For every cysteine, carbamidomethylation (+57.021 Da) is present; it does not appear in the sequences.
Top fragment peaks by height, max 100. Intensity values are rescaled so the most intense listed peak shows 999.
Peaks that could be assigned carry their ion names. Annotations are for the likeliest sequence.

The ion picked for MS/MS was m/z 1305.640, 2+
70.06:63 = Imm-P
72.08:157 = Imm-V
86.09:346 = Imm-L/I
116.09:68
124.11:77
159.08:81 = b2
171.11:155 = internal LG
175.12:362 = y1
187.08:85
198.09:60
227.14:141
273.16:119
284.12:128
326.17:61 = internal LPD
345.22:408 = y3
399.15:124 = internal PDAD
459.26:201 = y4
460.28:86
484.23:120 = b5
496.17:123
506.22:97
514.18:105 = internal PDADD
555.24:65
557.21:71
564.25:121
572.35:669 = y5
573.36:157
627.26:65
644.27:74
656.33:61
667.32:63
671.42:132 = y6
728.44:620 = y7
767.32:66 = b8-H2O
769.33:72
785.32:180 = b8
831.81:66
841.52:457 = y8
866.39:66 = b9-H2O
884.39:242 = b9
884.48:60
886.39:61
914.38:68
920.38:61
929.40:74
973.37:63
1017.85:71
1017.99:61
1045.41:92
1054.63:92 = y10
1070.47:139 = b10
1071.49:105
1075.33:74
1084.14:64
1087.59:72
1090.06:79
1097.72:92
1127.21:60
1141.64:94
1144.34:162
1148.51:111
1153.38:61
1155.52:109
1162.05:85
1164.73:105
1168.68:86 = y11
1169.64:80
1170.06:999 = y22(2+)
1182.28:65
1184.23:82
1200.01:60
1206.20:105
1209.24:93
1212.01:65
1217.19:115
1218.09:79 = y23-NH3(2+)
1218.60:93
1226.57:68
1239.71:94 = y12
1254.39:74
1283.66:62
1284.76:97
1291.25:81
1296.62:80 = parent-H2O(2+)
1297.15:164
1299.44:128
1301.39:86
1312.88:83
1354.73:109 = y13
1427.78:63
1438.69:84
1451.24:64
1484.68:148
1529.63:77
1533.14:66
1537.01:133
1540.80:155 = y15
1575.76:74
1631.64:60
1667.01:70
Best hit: SALPDADDVWDADANNVLGVLNGLR
Match confidence: 99%
Formula: C112H176N32O40 | Theoretical neutral mass: 2609.2722 Da | Intensity explained: 51% | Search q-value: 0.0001 | Protein: Uncharacterized protein (HFX_0482, I3R1V4) | Organism: Haloferax mediterranei | Neutral mass: 2609.265 Da

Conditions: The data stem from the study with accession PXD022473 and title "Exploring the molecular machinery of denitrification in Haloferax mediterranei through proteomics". organism=Haloferax mediterranei ATCC 33500. Experimental condition: strain: R-4 (ATCC 33500); material: membrane fraction (detergent micelles); genotype: wild type; treatment: anaerobic with 50 mM nitrate (denitrifying); time: 6 days anaerobic incubation; medium: 20% salt water with 0.5% yeast extract; extract: Triton X-100 solubilised membrane proteins; method: reversed-phase peptide LC, positive ESI QTOF, Auto MS/MS. Protease: trypsin. Fragmentation type: CID.